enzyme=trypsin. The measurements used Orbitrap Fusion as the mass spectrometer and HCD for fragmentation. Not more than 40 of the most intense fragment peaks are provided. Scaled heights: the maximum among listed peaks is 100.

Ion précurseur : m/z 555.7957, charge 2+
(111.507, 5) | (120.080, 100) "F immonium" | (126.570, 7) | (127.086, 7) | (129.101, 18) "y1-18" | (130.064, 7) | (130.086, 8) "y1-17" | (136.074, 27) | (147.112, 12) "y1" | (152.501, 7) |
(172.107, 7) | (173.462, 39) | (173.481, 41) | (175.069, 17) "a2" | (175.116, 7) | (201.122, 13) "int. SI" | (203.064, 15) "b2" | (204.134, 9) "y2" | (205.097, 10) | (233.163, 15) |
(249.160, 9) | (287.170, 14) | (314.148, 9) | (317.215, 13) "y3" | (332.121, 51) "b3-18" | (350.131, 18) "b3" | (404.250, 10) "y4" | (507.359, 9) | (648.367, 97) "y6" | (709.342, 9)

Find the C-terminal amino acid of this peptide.
It is lysine (K).

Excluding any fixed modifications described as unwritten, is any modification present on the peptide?
No reportable modification.

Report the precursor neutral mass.
Mass (neutral) 1109.577 Da, computed as (m/z − 1.00728) × 2.

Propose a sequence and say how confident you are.
DSFIPFSIGK (confidence 99%)

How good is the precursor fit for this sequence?
The error is +1.0 ppm, given a calculated m/z of 555.7951.

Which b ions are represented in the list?
b2 and b3.